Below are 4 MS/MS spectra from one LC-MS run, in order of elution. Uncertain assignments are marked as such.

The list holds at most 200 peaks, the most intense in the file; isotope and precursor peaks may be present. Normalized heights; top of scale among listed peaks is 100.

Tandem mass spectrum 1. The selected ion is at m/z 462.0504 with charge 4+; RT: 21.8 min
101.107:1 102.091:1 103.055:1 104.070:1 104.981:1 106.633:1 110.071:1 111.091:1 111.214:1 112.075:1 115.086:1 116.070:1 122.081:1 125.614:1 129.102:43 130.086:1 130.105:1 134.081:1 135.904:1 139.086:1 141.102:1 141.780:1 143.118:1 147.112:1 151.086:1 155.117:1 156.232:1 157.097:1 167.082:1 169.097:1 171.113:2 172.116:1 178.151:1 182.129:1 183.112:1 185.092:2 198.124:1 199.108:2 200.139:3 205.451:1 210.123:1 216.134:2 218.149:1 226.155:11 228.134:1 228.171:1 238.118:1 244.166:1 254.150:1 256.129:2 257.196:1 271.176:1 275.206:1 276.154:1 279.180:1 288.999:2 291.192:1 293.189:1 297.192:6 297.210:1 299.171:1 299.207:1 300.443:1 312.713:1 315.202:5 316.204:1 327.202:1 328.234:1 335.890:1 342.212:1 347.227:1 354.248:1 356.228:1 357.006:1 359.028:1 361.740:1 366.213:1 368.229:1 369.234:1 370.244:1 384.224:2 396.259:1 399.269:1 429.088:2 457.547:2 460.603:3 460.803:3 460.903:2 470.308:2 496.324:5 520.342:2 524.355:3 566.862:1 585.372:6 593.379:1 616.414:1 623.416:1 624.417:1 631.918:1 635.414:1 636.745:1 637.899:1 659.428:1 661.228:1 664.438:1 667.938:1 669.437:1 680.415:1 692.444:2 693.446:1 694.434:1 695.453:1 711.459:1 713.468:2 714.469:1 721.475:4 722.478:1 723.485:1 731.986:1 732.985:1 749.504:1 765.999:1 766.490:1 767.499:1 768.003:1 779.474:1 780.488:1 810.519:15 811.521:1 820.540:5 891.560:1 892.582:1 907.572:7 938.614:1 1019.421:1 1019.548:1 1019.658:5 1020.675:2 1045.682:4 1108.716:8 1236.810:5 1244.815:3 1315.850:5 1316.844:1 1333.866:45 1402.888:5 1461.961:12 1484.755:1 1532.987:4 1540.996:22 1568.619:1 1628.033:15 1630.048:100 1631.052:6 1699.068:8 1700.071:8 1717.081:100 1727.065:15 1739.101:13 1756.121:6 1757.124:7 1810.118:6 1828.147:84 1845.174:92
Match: no peptide assigned

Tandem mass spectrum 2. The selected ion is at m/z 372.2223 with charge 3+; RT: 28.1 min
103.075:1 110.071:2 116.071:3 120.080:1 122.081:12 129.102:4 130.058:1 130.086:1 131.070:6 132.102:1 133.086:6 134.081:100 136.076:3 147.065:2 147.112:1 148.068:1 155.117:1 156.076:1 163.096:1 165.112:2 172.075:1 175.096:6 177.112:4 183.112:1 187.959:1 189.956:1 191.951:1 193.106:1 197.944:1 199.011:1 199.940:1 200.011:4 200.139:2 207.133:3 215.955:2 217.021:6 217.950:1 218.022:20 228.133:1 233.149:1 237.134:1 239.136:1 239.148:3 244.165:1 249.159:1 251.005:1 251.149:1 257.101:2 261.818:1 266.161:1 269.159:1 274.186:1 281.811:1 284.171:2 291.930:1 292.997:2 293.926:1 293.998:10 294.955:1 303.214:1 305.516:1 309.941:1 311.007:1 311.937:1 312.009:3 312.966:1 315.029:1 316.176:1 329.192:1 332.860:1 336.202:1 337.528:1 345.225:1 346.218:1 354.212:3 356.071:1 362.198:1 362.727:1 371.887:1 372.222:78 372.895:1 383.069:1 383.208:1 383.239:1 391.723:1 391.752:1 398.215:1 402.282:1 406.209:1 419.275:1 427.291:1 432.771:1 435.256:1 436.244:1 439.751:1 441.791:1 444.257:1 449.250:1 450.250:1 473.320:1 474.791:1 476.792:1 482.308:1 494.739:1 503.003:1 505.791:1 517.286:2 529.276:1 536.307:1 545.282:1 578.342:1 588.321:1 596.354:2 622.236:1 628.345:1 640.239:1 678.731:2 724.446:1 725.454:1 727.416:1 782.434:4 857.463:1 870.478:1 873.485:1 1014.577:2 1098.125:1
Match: unassigned

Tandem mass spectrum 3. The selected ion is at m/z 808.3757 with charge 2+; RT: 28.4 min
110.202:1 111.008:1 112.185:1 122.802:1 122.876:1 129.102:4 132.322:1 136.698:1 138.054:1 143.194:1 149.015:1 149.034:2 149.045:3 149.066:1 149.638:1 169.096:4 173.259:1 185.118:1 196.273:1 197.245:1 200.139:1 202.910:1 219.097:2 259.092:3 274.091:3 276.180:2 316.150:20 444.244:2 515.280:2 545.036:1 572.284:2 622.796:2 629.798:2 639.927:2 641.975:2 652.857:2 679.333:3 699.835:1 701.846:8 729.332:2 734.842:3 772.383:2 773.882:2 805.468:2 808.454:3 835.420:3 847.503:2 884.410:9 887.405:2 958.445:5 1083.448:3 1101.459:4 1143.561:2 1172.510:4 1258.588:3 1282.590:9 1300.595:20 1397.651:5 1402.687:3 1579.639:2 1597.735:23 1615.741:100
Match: EEVDGKADGAEAKPAE 99%
Calculated mass: 1614.7373 Da
Error: -0.3 ppm
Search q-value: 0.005
Assigned peaks:
- 219.097: y2 +AE
- 316.150: y3 +P
- 444.244: y4 +K
- 515.280: y5 +A
- 772.383: y8 +GAE
- 887.405: y9 +D
- 958.445: y10 +A
- 1143.561: y12 +GK
- 572.284: y12++
- 1258.588: y13 +D
- 629.798: y13++
- 679.333: y14++ +V
- 259.092: b2 +EE
- 729.332: b7
- 1101.459: b11
- 1172.510: b12 +A
- 1300.595: b13 +K
- 1397.651: b14 +P
- 734.842: b15++ +A
- 1083.448: b11-H2O
- 1282.590: b13-H2O
- 1615.741: p

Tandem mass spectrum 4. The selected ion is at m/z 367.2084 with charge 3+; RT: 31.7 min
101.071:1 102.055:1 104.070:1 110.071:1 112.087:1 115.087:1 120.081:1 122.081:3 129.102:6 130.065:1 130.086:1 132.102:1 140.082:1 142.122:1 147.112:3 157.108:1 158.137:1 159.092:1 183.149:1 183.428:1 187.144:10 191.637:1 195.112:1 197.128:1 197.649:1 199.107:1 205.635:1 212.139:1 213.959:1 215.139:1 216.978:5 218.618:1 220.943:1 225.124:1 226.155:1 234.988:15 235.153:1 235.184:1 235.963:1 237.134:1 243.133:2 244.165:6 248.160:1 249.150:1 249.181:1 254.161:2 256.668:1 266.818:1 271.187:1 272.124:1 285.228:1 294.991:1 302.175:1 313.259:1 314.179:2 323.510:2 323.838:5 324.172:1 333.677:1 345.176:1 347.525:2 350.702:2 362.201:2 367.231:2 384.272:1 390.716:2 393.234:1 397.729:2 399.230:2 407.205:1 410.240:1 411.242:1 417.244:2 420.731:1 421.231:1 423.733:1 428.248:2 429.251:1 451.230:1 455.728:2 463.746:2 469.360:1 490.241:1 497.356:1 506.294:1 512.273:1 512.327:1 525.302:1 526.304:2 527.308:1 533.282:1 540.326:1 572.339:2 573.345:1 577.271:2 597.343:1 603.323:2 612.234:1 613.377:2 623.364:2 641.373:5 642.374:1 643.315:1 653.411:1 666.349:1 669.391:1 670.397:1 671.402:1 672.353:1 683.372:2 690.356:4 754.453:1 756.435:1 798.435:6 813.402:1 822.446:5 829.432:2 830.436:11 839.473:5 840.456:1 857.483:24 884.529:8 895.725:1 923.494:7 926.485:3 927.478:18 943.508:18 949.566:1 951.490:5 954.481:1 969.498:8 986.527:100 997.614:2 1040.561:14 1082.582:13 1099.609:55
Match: RPRSWREL 90%
Calculated mass: 1098.6047 Da
Error: -1.2 ppm
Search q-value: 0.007
Assigned peaks:
- 132.102: y1 +L
- 417.244: y3 +RE
- 603.323: y4 +W
- 690.356: y5 +S
- 423.733: y6++ +R
- 943.508: y7 +P
- 254.161: b2 +RP
- 205.635: b3++ +R
- 249.150: b4++ +S
- 683.372: b5 +W
- 839.473: b6 +R
- 243.133: y2-H2O
- 399.230: y3-H2O
- 829.432: y6-NH3
- 926.485: y7-NH3
- 463.746: y7-NH3++
- 237.134: b2-NH3
- 393.234: b3-NH3
- 666.349: b5-NH3
- 333.677: b5-NH3++
- 822.446: b6-NH3
- 951.490: b7-NH3
- 1099.609: p
- 102.055: E immonium
- 112.087: R-NH3 immonium
- 159.092: W immonium

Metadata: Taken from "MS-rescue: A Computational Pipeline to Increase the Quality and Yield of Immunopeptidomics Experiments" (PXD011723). The sample comes from Homo sapiens. The peptides were analyzed without enzymatic digestion. Measurements were performed with Orbitrap Fusion Lumos as the instrument.